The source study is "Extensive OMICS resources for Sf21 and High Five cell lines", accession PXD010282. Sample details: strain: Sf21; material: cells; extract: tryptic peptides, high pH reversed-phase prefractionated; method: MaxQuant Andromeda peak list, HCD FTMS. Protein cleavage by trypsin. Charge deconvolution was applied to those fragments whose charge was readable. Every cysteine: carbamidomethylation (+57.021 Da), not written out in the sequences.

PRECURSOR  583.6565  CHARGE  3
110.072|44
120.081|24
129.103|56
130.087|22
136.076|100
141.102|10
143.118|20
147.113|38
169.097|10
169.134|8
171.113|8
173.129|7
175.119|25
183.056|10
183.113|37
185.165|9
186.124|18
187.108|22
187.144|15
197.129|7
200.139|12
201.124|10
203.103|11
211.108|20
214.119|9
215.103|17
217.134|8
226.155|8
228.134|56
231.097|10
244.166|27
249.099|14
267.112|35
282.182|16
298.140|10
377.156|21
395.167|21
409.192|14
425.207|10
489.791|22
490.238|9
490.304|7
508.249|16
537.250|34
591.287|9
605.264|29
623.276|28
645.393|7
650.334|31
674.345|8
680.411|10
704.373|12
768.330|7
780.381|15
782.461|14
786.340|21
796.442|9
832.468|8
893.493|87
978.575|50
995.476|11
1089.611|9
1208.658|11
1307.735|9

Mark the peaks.
147.11 (y1 +K), 645.39 (y5), 782.46 (y6 +H), 978.58 (y8 +PV), 489.79 (y8++), 1208.66 (y10 +TE), 1307.74 (y11 +V), 228.13 (b2 +LN), 129.10 (y1-H2O), 130.09 (y1-NH3), 1089.61 (y9-H2O), 211.11 (b2-NH3), 425.21 (b4-NH3), 200.14 (a2), 377.16 (HEQ-H2O internal), 395.17 (HEQ internal), 508.25 (HEQL internal), 591.29 (PVHEQ internal), 704.37 (PVHEQL internal), 110.07 (immonium H)

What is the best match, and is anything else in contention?
LNVDVTEPVHEQLKK
How sure: high